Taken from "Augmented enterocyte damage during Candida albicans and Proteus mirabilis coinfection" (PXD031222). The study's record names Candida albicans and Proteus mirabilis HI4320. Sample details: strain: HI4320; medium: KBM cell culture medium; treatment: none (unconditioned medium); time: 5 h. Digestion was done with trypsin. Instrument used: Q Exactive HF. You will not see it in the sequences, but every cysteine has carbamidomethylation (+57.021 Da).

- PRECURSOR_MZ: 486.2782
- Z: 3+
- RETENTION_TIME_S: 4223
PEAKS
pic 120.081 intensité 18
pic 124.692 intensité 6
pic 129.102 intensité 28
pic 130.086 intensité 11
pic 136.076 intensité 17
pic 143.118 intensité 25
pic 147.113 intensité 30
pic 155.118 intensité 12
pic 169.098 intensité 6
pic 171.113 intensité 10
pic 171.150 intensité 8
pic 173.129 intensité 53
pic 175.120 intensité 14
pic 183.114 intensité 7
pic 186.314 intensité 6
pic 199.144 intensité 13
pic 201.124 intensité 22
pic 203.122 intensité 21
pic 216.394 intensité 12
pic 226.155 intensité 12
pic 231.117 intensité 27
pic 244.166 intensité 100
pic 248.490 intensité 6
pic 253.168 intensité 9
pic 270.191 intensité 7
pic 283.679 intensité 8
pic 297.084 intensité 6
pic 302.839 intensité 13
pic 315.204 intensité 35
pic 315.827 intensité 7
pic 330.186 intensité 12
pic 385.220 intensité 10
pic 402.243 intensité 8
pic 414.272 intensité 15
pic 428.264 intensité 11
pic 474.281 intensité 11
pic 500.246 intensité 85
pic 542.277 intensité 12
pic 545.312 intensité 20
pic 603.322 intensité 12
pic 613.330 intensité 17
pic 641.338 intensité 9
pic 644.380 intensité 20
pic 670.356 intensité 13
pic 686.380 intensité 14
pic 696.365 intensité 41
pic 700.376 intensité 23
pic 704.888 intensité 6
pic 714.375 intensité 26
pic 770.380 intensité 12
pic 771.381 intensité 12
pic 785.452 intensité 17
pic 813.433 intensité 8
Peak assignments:
y1: 147.113
y2: 244.166
y3: 315.204
y4: 414.272
y5: 545.312
y6: 644.380
b2: 270.191
b3: 385.220
b4: 500.246
b5: 613.330
b6: 714.375
y1-18: 129.102
y1-17: 130.086
y2-18: 226.155
b2-17: 253.168
b6-18: 696.365
a6: 686.380
int VA-28: 143.118
int AP: 169.098
int VA: 171.113
int VV-28: 171.150
int TV-28: 173.129
int TV-18: 183.114
int VV: 199.144
int TV: 201.124
int VM-28: 203.122
int VM: 231.117
int VVM: 330.186
Interpretation: IRDDITVVMVAPK
Conf.: 0.99
Alternative assignments: none close
PTMs: none
Matched intensity: 71%
Bond coverage: 11 of 12
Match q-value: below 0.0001
Source protein: Ketol-acid reductoisomerase (NADP(+)) (ilvC, B4F1U6)